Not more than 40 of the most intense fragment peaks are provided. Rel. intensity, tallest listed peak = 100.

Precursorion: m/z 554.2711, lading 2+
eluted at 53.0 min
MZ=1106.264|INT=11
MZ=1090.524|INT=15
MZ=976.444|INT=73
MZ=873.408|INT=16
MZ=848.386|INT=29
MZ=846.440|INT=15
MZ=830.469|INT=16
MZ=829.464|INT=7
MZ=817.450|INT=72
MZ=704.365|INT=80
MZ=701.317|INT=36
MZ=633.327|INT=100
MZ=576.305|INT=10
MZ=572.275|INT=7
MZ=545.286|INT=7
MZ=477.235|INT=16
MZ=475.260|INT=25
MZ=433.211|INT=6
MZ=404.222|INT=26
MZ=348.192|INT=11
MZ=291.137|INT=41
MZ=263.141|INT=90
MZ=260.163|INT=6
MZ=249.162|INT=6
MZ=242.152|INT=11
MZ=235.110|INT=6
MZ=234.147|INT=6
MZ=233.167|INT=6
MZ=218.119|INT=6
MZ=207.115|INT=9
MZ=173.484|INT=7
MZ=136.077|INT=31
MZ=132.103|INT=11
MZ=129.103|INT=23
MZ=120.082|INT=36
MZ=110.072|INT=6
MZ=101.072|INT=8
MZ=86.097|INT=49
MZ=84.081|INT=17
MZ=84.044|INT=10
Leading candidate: KQADEEFQI
Reliability: very strong
Modifications: none
Elemental formula: C48H74N12O18
Monoisotopic mass: 1106.5244 Da
Intensity explained: 30%
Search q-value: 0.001
Source protein: Dolichyl-diphosphooligosaccharide--protein glycosyltransferase subunit MAGT1 (MAGT1, Q9H0U3)
Species: Homo sapiens
Precursor neutral mass: 1106.528 Da
Residues the ladder does not order: K1-E5
Labelled peaks: E-H2O immonium at 84.04, K-NH3 immonium at 84.08, L/I immonium at 86.10, Q immonium at 101.07, F immonium at 120.08, y1 at 132.10, y2-H2O at 242.15, y2 at 260.16, b5 at 572.28, b6 at 701.32, b7 at 848.39, b8 at 976.44

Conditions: Organism: Homo sapiens. The sample: run type: fraction series; strain: SK-N-MC expressing HLA-A*02:01; material: cells; health: Ewing sarcoma; treatment: untreated; extract: HLA class I peptides (bb7.2 immunoprecipitation); fraction: 9. Note that the peptides were measured with no protease digestion. Tandem mass spectra were obtained on Orbitrap Fusion.